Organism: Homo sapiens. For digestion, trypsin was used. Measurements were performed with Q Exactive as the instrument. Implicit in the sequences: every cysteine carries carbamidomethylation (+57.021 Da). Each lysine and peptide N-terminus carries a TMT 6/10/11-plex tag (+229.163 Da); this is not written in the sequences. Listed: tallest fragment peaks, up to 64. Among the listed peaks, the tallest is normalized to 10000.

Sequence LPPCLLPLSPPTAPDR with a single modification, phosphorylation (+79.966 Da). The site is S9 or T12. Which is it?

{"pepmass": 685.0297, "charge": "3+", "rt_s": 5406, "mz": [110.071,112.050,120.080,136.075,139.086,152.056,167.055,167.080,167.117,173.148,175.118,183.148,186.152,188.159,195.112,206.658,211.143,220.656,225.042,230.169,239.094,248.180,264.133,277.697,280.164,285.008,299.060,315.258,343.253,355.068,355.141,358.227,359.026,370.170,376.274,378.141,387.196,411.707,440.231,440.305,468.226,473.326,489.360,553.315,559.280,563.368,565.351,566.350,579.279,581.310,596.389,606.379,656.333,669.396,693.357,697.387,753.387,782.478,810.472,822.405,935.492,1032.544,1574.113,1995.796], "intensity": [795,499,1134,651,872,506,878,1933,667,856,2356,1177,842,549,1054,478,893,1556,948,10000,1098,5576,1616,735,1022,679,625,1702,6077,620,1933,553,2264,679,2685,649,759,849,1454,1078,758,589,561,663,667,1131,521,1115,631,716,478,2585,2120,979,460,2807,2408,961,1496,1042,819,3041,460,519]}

The site that agrees with y5 at 559.280, y6 at 656.333 and y7 at 753.387 is S9 and not T12. Site = S9; peptide = LPPCLLPLS[Phospho]PPTAPDR.

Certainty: 99%
Fragment ions: intact tag (230.169) | b1 (343.253) | y10-98 (1032.544) | b4 (697.387) | y7 (753.387) | y1 (175.118) | y6 (656.333) | internal-PPC (355.141) | a1 (315.258) | b5 (810.472) | b2 (440.305) | y8-98 (822.405) | a4 (669.396) | a5 (782.478) | y8-98(2+) (411.707) | y9-98 (935.492) | y3 (387.196) | internal-PPCL (468.226) | internal-PPCLL (581.310) | y3-17 (370.170) | y5 (559.280) | internal-PLS[Phospho] (378.141)